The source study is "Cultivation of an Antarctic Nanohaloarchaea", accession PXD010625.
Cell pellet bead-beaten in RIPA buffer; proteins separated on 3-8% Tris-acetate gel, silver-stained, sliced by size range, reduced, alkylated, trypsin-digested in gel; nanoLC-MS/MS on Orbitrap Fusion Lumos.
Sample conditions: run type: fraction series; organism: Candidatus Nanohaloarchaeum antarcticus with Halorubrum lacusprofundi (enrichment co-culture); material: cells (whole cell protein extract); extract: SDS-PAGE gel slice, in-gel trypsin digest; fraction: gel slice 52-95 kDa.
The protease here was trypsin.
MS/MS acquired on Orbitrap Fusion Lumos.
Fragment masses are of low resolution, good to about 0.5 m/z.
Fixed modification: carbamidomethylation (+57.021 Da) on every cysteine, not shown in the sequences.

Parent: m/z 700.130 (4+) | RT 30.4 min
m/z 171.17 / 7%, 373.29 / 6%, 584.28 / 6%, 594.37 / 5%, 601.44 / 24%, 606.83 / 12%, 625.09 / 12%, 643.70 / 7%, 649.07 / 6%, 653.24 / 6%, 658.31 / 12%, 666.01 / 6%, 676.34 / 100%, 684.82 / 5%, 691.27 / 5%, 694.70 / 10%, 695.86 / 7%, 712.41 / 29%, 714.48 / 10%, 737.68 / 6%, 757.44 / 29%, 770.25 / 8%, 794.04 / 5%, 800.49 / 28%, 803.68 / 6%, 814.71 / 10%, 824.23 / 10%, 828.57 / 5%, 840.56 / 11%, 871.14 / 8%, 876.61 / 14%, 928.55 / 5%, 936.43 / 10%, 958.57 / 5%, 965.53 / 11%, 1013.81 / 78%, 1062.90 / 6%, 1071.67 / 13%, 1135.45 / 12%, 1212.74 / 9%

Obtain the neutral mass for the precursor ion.
2796.491 Da [(m/z − 1.00728) × 4].

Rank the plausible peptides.
AVGTAEGADPGPVHLNVPFKKPLEPTR - high, 99%

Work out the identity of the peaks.
676.34 = y18^3+; 1013.81 = y18^2+; 757.44 = y21^3+; 712.41 = y6; 800.49 = y22^3+; 876.61 = y25^3+; 625.09 = y16^3+; 1135.45 = y21^2+; 606.83 = y10^2+; 965.53 = y17^2+; 840.56 = y7; 714.48 = y19^3+; 824.23 = y23^3+; 936.43 = y16^2+; 1212.74 = y10; 770.25 = y13^2+; 171.17 = b2; 373.29 = y3

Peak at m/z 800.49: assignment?
The signal at m/z 800.49 is annotated y22^3+: the last 22 residues (EGADPGPVHLNVPFKKPLEPTR), charge 3+.

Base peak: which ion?
The m/z 676.34 peak is y18^3+, meaning the last 18 residues (PGPVHLNVPFKKPLEPTR), charge 3+.

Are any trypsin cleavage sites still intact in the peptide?
Missed cleavages: 1; C-terminal to K20.

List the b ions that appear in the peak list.
b2.